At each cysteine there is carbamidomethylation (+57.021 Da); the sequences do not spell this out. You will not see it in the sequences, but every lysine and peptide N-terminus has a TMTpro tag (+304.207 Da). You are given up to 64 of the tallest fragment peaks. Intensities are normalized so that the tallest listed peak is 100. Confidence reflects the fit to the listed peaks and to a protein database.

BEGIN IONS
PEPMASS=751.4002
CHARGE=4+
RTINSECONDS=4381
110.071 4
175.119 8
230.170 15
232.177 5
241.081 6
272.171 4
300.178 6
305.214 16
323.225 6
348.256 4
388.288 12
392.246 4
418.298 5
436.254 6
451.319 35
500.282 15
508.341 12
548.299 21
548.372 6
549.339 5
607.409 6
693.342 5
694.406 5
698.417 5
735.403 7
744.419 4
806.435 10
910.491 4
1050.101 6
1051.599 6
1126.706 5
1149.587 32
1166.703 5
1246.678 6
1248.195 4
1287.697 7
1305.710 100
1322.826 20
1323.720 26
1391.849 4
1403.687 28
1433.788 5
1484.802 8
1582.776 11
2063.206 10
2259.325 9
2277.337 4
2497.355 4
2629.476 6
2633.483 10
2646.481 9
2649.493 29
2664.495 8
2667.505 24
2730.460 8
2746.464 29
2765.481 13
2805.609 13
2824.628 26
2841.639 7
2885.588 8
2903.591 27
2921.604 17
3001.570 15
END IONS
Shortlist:
- SSS(+79.97)PVTELTARS(+79.97)PVKQDK [70%]
- SS(+79.97)SPVTELTARS(+79.97)PVKQDK [10%]
Precursor neutral mass: 3001.572 Da
Peak assignments (top candidate): 451.319 is y1; 548.299 is b3-H3PO4; 1322.826 is y6; 305.214 is intact tag; 1582.776 is b12-H3PO4; 2063.206 is y13-H3PO4; 2259.325 is y15-H3PO4; 694.406 is y3; 1126.706 is y4; 744.419 is b5-H3PO4; 392.246 is b1; 1391.849 is y7-H3PO4

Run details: The sample derives from Mus musculus. The enzyme used for digestion was trypsin. Instrument = Orbitrap Fusion Lumos.